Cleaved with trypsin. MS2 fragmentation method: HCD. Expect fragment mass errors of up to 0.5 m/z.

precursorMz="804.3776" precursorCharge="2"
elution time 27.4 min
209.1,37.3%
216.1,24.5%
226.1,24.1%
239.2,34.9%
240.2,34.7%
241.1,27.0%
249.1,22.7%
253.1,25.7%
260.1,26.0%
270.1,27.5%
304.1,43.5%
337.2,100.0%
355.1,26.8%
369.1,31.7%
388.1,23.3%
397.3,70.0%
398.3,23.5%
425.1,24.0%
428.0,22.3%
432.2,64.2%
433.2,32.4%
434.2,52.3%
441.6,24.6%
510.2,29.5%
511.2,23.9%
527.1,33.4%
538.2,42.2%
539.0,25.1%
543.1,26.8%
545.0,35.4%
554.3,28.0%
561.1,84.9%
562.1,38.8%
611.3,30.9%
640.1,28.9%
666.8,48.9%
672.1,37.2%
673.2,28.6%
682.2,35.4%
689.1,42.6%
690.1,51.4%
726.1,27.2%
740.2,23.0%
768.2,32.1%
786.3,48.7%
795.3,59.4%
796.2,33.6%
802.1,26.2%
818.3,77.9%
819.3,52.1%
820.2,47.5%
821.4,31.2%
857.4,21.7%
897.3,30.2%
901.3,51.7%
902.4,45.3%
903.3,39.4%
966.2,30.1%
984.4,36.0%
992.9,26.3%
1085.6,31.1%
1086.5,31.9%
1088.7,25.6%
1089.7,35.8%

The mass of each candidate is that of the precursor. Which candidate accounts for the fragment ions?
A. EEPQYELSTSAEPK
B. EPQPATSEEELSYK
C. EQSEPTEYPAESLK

B fits best. Matched b and y fragment ions: 1 for A, 9 for B and 3 for C.

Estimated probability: 99%
Ion assignments: b2-H2O = 209.1, b3-H2O = 337.2, b3 = 355.1, y3 = 397.3, y3 isotope = 398.3, b4-H2O = 434.2, y4 = 510.2, y9++ = 543.1, y13++ = 740.2, y6 = 768.2, precursor-H2O++ = 795.3, y7 = 897.3, y8 = 984.4, y9 = 1085.6